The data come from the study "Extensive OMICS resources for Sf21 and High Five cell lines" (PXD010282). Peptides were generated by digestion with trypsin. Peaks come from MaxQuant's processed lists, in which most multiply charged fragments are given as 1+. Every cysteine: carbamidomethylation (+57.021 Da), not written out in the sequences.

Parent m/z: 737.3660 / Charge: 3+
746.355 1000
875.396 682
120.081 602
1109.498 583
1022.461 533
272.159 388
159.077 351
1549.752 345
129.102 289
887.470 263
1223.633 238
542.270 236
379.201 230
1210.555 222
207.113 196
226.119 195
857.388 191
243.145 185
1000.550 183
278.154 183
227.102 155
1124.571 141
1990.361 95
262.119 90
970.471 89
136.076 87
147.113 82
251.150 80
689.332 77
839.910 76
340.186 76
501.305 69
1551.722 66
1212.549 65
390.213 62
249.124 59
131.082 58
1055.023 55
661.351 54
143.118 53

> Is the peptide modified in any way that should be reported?
Nope.

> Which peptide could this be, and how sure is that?
TGLFNKPELTSFEGFYTMK 0.99

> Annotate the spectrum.
immonium F at 120.08, y1-H2O at 129.10, a2 at 131.08, immonium Y at 136.08, y1 at 147.11, b2 at 159.08, internal PE at 227.10, internal NK at 243.15, internal FN at 262.12, b3 at 272.16, y2 at 278.15, internal PEL at 340.19, y3 at 379.20, internal FNK at 390.21, y4 at 542.27, y5 at 689.33, y6 at 746.36, y7-H2O at 857.39, y7 at 875.40, b8 at 887.47, b9 at 1000.55, y8 at 1022.46, y18^2+ at 1055.02, y9 at 1109.50, y10 at 1210.56

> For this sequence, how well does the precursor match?
Theoretical m/z = 737.3661, thus error = -0.2 ppm.